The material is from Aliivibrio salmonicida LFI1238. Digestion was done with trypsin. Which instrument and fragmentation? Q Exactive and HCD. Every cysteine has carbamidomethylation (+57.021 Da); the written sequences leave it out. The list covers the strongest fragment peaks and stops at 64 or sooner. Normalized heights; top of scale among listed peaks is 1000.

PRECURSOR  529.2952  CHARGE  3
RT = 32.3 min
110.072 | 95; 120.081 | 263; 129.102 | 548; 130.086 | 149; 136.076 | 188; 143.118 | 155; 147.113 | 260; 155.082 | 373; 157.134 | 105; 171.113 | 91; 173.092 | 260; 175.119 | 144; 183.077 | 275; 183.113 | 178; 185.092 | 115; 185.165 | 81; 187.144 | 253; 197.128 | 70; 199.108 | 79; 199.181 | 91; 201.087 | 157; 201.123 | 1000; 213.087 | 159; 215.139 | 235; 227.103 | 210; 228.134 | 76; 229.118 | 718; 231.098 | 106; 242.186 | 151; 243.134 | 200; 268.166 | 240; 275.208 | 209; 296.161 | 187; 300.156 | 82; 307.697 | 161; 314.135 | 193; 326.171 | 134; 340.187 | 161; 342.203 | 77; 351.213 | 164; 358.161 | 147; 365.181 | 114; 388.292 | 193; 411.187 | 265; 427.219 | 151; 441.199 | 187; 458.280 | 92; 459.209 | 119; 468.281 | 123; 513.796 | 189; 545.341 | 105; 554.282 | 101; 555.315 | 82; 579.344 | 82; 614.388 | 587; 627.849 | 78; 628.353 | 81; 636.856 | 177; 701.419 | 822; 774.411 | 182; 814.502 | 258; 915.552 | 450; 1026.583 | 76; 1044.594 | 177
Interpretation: EAIDLETISPELKK
Confidence: confident, 99%
Calculated monoisotopic mass: 1584.8611 Da
Precursor mass error: +1.7 ppm
Bonds covered: 11 of 13
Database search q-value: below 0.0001
Protein's organism: Aliivibrio salmonicida
Residues whose order the peaks leave open: E1-A2, P10-E11
Labelled peaks:
- int(IS), 201.12
- y6, 701.42
- int(ID), 229.12
- y5, 614.39
- y1-H2O, 129.10
- y8, 915.55
- b2-H2O, 183.08
- b4-H2O, 411.19
- a2, 173.09
- y1, 147.11
- y7, 814.50
- int(TI-CO), 187.14
- int(TI), 215.14
- int(PE), 227.10
- y2, 275.21
- int(LE), 243.13
- y3, 388.29
- int(SPE), 314.14
- y9-H2O 2+, 513.80
- b3-H2O, 296.16
- int(IS-H2O), 183.11
- y11 2+, 636.86
- y9, 1044.59
- y6 2+, 351.21
- y5 2+, 307.70
- int(PEL), 340.19
- int(ET-H2O), 213.09
- b2, 201.09
- int(LK), 242.19
- int(ISPE), 427.22
- y1-NH3, 130.09
- int(DLE), 358.16
- int(PELK), 468.28
- int(DLET), 459.21
- int(SP), 185.09
- int(ET), 231.10
- y8 2+, 458.28
- int(AID), 300.16
- y10 2+, 579.34
- y11-H2O 2+ 13C, 628.35
- int(PE-CO), 199.11
- y11-H2O 2+, 627.85
- int(IDL), 342.20
- y9-H2O, 1026.58
- int(TI-H2O), 197.13